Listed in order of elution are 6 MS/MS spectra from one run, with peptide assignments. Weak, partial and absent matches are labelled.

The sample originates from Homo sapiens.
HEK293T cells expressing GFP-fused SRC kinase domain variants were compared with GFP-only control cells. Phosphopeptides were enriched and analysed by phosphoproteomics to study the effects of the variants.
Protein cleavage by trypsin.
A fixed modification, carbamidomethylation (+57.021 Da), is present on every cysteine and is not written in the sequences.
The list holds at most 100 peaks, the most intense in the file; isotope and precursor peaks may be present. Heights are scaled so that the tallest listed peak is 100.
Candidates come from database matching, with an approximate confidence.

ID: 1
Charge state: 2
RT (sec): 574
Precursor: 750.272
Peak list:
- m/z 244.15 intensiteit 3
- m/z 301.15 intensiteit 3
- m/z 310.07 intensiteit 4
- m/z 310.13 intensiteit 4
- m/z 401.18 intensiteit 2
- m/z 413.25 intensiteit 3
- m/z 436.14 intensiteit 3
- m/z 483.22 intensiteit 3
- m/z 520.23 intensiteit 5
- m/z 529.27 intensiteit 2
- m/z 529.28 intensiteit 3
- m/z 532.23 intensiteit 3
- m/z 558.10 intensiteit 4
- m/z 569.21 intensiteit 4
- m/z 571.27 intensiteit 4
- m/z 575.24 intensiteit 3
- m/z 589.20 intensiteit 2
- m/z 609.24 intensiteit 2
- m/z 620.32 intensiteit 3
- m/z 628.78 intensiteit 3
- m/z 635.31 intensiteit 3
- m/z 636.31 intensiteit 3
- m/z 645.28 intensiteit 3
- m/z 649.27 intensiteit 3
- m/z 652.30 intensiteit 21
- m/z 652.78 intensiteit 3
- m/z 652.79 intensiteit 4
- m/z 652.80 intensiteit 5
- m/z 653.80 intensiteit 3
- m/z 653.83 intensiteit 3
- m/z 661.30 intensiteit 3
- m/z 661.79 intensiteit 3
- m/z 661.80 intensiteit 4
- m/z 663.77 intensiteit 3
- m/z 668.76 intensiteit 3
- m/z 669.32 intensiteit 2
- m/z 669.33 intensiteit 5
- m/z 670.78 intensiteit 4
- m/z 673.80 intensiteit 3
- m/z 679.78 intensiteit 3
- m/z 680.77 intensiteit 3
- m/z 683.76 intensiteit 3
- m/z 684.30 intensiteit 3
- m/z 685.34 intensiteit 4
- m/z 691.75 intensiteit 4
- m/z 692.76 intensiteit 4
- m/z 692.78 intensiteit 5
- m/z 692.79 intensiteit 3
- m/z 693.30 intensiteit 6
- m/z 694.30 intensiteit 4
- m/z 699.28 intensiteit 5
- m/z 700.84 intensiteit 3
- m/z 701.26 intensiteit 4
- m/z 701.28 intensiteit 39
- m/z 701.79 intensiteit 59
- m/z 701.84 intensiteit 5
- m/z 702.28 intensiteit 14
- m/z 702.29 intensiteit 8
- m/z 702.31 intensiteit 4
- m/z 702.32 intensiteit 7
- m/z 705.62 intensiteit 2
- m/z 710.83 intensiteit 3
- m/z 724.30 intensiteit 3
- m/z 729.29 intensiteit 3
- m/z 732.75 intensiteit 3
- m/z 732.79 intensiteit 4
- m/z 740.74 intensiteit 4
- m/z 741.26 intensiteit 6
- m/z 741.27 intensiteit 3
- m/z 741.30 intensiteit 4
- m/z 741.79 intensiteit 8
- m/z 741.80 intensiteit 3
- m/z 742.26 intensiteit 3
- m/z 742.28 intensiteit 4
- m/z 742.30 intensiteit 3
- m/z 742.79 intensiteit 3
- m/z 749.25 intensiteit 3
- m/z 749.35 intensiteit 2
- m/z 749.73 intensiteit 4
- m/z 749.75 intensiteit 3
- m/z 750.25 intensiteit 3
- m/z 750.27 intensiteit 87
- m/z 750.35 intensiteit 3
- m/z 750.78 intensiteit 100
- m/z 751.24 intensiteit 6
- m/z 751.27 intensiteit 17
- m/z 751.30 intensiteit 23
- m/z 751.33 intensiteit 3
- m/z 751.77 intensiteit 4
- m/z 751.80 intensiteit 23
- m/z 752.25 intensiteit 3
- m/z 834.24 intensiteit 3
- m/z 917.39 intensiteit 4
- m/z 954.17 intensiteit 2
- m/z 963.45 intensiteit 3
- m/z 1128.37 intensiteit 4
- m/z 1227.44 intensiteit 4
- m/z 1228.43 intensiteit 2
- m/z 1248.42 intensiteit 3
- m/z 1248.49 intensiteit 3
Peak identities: 1248.42 (y11) | 520.23 (b5) | 529.27 (y5-H3PO4) | 609.24 (y5-H2O) | 1128.37 (b11-H3PO4) | 1227.44 (b12-H3PO4) | 701.28 (parent-H3PO4^2) | 741.27 (parent-H2O^2) | 750.27 (parent^2)
Top candidate: HNGPNDAS[Phospho]DGT[Phospho]VR
Confidence: 0.99
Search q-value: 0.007 | Order not fixed by the main ion series: H1-N2, G3-N5, D6-R13

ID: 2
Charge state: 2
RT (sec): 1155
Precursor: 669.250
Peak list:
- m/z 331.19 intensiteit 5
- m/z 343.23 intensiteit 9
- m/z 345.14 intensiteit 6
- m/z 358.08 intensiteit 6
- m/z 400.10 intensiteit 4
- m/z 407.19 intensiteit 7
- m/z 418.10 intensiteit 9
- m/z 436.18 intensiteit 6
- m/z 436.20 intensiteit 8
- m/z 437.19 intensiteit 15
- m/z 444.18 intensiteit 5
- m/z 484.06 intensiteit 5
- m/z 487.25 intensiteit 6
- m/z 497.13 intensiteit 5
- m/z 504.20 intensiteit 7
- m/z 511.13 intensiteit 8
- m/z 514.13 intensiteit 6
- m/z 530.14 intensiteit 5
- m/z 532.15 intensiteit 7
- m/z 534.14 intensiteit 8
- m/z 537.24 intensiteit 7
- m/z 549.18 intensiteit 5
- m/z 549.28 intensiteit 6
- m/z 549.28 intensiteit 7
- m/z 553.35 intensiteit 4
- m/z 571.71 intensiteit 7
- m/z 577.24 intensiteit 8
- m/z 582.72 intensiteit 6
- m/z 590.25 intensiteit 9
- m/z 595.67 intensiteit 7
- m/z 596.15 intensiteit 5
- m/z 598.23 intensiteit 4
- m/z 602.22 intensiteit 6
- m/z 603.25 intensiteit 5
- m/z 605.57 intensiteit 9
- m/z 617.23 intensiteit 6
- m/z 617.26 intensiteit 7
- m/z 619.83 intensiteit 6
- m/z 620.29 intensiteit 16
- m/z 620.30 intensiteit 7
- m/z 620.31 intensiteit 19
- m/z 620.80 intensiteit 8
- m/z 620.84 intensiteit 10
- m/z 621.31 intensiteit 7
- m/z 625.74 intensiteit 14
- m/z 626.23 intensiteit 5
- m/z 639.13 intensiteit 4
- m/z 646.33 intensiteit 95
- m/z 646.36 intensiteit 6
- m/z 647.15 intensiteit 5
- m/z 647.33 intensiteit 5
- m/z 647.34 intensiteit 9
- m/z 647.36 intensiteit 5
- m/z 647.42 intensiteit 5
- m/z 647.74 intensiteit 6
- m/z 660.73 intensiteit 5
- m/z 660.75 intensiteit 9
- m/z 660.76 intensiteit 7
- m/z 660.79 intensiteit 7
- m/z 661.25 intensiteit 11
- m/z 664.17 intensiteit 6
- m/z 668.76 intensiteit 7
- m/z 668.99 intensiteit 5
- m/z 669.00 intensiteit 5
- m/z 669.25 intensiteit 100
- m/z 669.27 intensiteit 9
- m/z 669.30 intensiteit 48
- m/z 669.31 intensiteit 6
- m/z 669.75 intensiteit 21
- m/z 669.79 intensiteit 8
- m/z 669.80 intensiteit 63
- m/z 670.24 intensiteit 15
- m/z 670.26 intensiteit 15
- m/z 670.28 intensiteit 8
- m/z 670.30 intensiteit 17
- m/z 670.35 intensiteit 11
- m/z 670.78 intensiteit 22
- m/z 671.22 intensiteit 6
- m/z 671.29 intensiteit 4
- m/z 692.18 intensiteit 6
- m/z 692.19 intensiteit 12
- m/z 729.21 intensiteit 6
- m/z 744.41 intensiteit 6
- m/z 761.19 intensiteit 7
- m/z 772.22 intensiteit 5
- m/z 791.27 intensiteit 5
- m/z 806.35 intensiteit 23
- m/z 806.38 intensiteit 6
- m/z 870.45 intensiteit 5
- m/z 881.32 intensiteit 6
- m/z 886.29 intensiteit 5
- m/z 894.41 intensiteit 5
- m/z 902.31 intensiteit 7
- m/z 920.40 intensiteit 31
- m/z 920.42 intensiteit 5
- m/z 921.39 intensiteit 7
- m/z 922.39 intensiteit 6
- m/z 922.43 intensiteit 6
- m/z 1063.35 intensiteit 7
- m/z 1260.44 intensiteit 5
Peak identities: 436.18 (y3 +CEK) | 549.28 (y4 +L) | 646.33 (y5 +P) | 806.35 (y6 +C) | 920.40 (y7 +N) | 625.74 (y9^2 +SY[Phospho]) | 418.10 (b3 +SSY[Phospho]) | 532.15 (b4 +N) | 692.18 (b5 +C) | 902.31 (b7 +PL) | 617.23 (y9-NH3^2) | 400.10 (b3-H2O) | 514.13 (b4-H2O) | 772.22 (b6-NH3) | 660.73 (parent-NH3^2) | 669.25 (parent^2) | 647.33 (y5 13C) | 921.39 (y7 13C) | 922.39 (y7 13C2)
Top candidate: SSY[Phospho]NCPLCEK
Confidence: 0.99
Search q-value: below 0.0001 | Order not fixed by the main ion series: S2-Y3, C8-K10

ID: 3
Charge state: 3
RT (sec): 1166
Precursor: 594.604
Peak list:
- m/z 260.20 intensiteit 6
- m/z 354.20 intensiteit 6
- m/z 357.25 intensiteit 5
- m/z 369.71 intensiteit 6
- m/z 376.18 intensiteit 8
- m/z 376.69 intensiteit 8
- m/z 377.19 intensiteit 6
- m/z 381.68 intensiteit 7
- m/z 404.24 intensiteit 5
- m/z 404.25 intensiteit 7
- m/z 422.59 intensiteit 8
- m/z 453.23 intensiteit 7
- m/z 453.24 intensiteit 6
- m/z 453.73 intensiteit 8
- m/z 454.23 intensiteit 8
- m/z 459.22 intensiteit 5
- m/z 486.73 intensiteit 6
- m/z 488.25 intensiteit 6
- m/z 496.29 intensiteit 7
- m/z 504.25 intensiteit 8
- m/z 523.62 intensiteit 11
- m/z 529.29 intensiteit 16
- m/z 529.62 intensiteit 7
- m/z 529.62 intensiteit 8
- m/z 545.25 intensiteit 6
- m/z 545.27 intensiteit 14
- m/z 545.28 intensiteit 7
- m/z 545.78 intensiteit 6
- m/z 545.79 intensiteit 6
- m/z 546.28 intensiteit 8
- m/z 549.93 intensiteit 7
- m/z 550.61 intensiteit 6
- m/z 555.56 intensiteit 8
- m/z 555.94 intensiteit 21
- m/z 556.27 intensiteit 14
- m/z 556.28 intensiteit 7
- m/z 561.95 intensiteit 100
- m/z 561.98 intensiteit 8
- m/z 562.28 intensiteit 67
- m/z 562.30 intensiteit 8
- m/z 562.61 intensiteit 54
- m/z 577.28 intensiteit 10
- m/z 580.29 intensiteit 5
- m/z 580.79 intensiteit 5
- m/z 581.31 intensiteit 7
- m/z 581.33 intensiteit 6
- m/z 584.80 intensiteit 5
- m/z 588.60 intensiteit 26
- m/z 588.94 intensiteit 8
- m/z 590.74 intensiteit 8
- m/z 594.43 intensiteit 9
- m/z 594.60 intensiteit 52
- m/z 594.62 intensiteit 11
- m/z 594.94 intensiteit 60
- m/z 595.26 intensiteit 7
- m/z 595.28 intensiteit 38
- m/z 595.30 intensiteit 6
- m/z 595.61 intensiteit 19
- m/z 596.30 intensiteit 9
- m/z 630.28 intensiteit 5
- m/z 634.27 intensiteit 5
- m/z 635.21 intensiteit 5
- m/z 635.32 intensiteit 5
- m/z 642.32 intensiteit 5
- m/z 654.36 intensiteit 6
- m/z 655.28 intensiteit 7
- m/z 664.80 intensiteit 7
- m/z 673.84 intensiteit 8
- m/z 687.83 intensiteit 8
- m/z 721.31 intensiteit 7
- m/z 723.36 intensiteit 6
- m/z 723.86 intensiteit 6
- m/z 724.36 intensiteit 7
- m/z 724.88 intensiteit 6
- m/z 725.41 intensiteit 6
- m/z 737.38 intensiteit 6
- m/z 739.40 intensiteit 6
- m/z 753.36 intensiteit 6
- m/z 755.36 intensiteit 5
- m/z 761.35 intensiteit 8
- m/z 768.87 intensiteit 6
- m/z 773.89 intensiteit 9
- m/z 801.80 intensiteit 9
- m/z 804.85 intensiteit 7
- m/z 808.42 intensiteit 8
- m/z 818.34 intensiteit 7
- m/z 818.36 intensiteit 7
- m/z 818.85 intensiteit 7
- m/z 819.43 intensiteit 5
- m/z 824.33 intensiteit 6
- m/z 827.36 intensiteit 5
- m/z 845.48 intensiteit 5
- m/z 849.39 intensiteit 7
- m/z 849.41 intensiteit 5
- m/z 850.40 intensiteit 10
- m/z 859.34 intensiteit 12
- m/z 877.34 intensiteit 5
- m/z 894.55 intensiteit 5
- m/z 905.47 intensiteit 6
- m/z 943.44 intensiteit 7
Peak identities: 260.20 (y2 +LK) | 357.25 (y3 +P) | 737.38 (y6 +GRS[Phospho]) | 808.42 (y7 +A) | 905.47 (y8 +P) | 453.23 (y8^2) | 545.28 (y10^2 +PS) | 877.34 (b8) | 818.34 (b15^2) | 404.25 (y8-H3PO4^2) | 496.29 (y10-H3PO4^2) | 723.36 (y14-H3PO4^2) | 773.89 (y15-H3PO4^2) | 859.34 (b8-H2O) | 580.79 (b12-H3PO4^2) | 561.95 (parent-H3PO4^3) | 588.60 (parent-H2O^3) | 594.60 (parent^3) | 562.28 (parent-H3PO4^3 13C) | 562.61 (parent-H3PO4^3 13C2) | 588.94 (parent-H2O^3 13C) | 594.94 (parent^3 13C) | 595.28 (parent^3 13C2) | 595.61 (parent^3 13C3) | 723.86 (y14-H3PO4^2 13C) | 818.85 (b15^2 13C)
Top candidate: HTTSVS[Phospho]PSPAGRS[Phospho]PLK
Confidence: 0.60
Alternative assignments: HTTS[Phospho]VSPSPAGRS[Phospho]PLK, 0.20; HTT[Phospho]SVSPSPAGRS[Phospho]PLK, 0.05

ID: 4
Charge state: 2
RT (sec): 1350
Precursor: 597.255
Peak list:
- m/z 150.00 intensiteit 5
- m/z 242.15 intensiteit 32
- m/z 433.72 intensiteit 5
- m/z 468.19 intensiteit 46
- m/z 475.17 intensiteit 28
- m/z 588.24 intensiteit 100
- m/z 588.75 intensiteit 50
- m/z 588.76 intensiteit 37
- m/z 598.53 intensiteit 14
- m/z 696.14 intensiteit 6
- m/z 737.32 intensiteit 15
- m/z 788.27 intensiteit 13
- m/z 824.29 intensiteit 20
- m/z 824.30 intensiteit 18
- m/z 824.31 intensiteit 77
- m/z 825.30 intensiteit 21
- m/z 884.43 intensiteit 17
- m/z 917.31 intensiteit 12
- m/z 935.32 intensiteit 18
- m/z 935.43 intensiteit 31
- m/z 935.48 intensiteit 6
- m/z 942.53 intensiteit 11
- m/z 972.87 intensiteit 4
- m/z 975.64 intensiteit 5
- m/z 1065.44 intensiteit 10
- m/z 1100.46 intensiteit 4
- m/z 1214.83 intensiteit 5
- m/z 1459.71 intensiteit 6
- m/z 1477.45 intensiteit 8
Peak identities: 475.17 (y3 +Y[Phospho]GR) | 824.30 (y6 +SDF) | 1065.44 (y8 +LQ) | 242.15 (b2 +QL) | 935.32 (y7-NH3) | 588.24 (parent-H2O^2) | 588.75 (parent-H2O^2 13C)
Top candidate: QLQSDFY[Phospho]GR
Confidence: 0.99
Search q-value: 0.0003 | Order not fixed by the main ion series: S4-F6, Y7-R9

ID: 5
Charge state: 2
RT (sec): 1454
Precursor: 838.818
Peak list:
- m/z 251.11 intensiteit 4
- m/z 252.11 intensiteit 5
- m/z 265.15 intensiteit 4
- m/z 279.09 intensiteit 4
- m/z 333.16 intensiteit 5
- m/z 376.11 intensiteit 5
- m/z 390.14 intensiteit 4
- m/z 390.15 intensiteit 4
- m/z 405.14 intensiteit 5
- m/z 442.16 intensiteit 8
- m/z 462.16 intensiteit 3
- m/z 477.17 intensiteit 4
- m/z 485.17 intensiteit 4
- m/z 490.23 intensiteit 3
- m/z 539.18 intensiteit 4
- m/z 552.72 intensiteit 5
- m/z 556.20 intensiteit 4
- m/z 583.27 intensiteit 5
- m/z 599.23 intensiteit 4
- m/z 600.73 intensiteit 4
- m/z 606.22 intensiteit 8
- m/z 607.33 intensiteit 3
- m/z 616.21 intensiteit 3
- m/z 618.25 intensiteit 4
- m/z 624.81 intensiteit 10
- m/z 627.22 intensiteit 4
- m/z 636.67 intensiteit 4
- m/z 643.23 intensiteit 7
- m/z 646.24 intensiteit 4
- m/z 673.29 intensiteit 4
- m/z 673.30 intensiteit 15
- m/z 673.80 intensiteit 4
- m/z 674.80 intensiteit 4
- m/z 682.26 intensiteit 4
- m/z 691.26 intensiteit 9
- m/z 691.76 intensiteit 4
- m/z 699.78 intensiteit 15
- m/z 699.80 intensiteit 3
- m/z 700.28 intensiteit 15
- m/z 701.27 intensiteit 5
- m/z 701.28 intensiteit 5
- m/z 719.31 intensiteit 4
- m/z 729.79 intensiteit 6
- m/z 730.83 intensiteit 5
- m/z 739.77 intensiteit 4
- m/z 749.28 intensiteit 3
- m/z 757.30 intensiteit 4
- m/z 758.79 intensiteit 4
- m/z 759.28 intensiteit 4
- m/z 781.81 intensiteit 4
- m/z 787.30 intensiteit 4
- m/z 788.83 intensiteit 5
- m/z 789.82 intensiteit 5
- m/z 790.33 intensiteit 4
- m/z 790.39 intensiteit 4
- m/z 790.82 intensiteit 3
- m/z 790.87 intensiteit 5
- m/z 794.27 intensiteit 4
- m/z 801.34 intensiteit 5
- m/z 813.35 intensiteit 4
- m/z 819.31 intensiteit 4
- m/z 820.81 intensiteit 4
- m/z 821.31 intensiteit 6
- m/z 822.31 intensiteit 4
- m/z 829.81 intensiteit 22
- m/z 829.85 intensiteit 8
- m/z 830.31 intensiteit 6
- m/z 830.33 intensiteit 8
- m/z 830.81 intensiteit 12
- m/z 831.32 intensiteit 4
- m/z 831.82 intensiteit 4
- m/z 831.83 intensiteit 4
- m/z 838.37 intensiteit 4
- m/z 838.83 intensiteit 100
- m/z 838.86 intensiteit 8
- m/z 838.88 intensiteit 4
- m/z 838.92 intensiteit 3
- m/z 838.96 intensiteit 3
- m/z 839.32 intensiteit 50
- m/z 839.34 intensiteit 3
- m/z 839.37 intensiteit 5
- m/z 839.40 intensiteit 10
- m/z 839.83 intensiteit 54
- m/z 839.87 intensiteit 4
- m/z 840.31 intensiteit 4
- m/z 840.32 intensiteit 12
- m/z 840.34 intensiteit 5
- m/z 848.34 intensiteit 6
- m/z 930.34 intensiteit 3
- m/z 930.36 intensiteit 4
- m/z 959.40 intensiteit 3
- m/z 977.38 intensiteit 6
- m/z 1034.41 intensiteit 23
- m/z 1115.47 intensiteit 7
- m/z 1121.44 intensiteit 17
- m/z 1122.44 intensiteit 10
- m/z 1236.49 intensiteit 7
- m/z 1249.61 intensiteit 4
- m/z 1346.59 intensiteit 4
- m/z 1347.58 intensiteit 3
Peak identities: 390.15 (y2 +Y[Phospho]K) | 477.17 (y3 +S) | 606.22 (y4 +E) | 719.31 (y5 +L) | 848.34 (y6 +E) | 977.38 (y7 +E) | 1034.41 (y8 +G) | 1121.44 (y9 +S) | 618.25 (y10^2 +N) | 699.78 (y11^2 +Y) | 757.30 (y12^2 +D) | 442.16 (b3 +YDY) | 556.20 (b4 +N) | 643.23 (b5 +S) | 830.33 (y6-H2O) | 552.72 (y9-NH3^2) | 691.26 (y11-NH3^2) | 539.18 (b4-NH3) | 682.26 (b6-H2O) | 829.81 (parent-H2O^2) | 838.83 (parent^2) | 691.76 (y11-NH3^2 13C) | 700.28 (y11^2 13C) | 830.31 (parent-H2O^2 13C) | 1122.44 (y9 13C)
Top candidate: YDYNSGEELESY[Phospho]K
Confidence: 0.90
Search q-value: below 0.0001 | Order not fixed by the main ion series: Y12-K13

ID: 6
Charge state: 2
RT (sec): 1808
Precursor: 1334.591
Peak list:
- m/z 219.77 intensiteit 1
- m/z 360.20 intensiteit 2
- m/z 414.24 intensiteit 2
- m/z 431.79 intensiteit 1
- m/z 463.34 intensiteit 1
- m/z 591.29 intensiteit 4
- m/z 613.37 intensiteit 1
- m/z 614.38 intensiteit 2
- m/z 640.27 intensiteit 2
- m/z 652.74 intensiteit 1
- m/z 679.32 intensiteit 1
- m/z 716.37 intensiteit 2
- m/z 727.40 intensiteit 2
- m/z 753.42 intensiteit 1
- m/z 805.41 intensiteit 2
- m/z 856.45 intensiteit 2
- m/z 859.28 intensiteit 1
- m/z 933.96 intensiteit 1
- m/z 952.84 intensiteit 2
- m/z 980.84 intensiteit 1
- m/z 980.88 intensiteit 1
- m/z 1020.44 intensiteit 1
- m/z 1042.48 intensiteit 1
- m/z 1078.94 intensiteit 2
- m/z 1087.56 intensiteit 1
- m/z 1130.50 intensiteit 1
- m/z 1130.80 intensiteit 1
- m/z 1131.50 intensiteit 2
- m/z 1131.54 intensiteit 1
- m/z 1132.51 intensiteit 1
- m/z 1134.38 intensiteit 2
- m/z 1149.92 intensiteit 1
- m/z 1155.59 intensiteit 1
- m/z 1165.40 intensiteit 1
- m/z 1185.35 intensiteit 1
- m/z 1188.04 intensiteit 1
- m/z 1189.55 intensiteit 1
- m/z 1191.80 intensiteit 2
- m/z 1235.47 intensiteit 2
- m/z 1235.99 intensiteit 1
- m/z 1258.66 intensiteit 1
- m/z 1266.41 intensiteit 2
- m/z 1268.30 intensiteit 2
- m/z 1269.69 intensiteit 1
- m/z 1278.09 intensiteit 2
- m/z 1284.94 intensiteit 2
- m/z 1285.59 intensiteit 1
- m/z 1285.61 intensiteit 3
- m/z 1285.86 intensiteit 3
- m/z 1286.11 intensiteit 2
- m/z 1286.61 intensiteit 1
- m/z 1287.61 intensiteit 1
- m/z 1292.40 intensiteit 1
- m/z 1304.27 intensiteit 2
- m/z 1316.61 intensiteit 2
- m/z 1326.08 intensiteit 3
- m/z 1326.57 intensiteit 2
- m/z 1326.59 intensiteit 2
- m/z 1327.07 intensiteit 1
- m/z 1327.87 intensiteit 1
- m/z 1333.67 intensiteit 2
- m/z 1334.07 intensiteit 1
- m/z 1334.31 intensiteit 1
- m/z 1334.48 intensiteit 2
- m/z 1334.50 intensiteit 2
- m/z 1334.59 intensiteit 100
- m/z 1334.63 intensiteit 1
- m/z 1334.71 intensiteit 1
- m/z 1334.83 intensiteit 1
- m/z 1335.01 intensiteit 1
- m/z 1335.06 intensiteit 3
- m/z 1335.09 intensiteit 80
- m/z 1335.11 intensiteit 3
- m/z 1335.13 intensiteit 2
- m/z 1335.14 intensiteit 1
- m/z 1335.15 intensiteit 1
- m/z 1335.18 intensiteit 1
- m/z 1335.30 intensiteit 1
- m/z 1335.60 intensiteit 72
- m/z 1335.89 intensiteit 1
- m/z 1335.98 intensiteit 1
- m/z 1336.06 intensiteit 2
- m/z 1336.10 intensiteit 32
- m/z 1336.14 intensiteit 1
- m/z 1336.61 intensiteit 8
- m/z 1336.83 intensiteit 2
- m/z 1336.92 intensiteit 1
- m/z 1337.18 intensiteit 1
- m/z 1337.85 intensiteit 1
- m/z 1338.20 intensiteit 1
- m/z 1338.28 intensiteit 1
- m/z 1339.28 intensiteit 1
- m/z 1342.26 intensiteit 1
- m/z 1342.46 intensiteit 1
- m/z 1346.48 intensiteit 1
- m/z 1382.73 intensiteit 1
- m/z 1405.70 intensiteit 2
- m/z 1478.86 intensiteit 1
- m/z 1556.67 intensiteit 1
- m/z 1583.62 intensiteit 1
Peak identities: 360.20 (y3 +GQR) | 1130.50 (y10) | 1583.62 (y14) | 1078.94 (y20^2) | 613.37 (b6) | 727.40 (b7 +N) | 856.45 (b8 +E) | 1556.67 (y15-H3PO4) | 1285.61 (parent-H3PO4^2) | 1326.08 (parent-NH3^2) | 1334.59 (parent^2) | 1286.11 (parent-H3PO4^2 13C) | 1286.61 (parent-H3PO4^2 13C2) | 1326.57 (parent-NH3^2 13C) | 1326.59 (parent-NH3^2 13C) | 1327.07 (parent-NH3^2 13C2)
Top candidate: EGVILTNESAAS[Phospho]TGQPDNDVTEGQR
Confidence: 0.55
Alternative assignments: EGVILTNESAAST[Phospho]GQPDNDVTEGQR, 0.25; EGVILTNESAASTGQPDNDVT[Phospho]EGQR, 0.05